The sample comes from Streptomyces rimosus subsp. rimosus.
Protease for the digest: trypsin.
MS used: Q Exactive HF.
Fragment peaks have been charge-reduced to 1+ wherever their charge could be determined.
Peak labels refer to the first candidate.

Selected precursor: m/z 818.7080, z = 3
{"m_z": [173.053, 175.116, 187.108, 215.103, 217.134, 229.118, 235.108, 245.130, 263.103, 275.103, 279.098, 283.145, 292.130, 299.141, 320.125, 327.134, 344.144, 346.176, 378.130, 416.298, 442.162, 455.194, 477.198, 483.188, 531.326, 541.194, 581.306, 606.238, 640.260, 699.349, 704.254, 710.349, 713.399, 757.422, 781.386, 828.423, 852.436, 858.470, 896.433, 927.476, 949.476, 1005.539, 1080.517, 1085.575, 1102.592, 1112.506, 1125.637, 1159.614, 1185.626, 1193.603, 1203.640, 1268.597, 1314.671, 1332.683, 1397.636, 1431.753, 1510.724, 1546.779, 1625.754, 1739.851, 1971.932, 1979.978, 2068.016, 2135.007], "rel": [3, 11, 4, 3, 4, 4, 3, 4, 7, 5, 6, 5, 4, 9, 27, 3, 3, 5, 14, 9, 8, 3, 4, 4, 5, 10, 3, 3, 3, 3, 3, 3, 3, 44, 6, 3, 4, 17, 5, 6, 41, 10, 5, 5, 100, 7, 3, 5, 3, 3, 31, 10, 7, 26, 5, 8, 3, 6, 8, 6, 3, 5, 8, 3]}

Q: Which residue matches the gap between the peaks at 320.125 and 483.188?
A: With a residue mass of 163.063, tyrosine (Y) matches the gap of 163.063.

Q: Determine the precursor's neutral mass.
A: 2453.102 Da. Working: subtract the proton mass 1.00728 from the m/z, then multiply by 3.

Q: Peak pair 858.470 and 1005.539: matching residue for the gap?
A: Peak-to-peak difference 147.069; matches phenylalanine (F), residue mass 147.068.

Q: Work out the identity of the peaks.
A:
y3	416.298
y4	531.326
y6	757.422
y7	858.470
y8	1005.539
y9	1102.592
y10	1203.640
y11	1332.683
y12	1431.753
y13	1546.779
y16	1971.932
y17	2135.007
b3	320.125
b4	483.188
y9-NH3	1085.575
y10-H2O	1185.626
y11-H2O	1314.671
y15-NH3^2	896.433
a3	292.130
a4	455.194
int(DV-CO)	187.108
int(DV)	215.103
int(PF-CO)	217.134
int(VE)	229.118
int(DF-CO)	235.108
int(PF)	245.130
int(DF)	263.103
int(YD)	279.098
int(YY-CO)	299.141
int(YY)	327.134
int(DVE)	344.144
int(TPF)	346.176
int(DFD)	378.130
int(YYD)	442.162
int(DFDV)	477.198
int(YDFD)	541.194

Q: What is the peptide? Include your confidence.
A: DGFYYDFDVETPFTPEDLKR (near certain)

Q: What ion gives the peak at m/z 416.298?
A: m/z 416.298, ion y3, the last 3 residues (LKR), charge 1+.